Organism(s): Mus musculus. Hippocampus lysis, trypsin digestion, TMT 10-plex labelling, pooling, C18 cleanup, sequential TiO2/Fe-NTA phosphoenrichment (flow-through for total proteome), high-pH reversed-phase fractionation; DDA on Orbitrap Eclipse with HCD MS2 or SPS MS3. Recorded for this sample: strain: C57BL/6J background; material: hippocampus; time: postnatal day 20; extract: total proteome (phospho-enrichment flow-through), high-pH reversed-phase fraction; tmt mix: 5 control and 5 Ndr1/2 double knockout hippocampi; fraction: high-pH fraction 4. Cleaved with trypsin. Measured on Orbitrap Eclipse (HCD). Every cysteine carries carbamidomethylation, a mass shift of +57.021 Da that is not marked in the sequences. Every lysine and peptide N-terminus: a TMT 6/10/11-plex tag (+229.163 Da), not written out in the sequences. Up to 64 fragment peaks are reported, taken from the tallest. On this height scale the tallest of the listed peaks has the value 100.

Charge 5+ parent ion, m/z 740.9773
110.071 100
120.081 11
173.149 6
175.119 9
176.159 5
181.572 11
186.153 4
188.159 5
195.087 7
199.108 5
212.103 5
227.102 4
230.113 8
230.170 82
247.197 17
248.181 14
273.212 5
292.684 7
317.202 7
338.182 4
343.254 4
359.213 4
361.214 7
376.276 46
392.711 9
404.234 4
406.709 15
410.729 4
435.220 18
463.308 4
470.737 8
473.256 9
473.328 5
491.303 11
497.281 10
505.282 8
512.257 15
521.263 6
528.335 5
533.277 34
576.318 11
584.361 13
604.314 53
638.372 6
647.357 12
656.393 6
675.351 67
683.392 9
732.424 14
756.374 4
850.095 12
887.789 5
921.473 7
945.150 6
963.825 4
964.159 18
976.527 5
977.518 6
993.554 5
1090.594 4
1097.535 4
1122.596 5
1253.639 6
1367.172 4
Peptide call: SSEAAHGATLPTRGPELSAQEQMEGMLCRK
Confidence: 90%
Intensity explained: 66%
Cleavages seen: 13 of 29
Protein: Spectrin beta chain (Sptbn2, Q68FG2)
Precursor neutral mass: 3699.850 Da
Residues whose order the peaks leave open: L10-Q22, G25-R29
Assigned peaks:
y1 +K: 376.28
y6: 993.55
y6^2: 497.28
y7 +E: 1122.60
y8 +M: 1253.64
y24^3: 963.83
b1 +S: 317.20
b2 +S: 404.23
b3 +E: 533.28
b4 +A: 604.31
b5 +A: 675.35
b6^2 +H: 406.71
b7^2 +G: 435.22
b8^2 +A: 470.74
b9^2 +T: 521.26
y6-NH3: 976.53
b9-H2O^2: 512.26
a3: 505.28
a4: 576.32
a5: 647.36
internal-HG: 195.09
internal-PT: 199.11
internal-GAT-H2O: 212.10
internal-PE: 227.10
internal-GAT: 230.11
imm. H: 110.07
cleaved tag: 230.17